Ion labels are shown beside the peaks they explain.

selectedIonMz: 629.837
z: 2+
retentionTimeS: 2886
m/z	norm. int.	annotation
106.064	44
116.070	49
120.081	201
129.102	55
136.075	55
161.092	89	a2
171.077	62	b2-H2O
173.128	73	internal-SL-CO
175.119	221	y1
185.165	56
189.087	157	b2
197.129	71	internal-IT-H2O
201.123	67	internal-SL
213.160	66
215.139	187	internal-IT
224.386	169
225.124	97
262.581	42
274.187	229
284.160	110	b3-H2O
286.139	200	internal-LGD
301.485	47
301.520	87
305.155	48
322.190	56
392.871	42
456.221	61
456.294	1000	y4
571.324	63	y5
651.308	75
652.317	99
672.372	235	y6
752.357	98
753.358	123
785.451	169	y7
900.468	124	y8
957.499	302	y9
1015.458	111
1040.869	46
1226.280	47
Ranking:
1) TSLGDITDPLAR (0.99)
Elemental formula: C53H91N15O20
Intensity explained: 61%
Backbone bonds with an ion: 8 of 11

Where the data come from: Material from Streptomyces peucetius subsp. caesius was analysed. Digest: trypsin. Spectra were acquired by HCD fragmentation; the instrument was Q Exactive HF.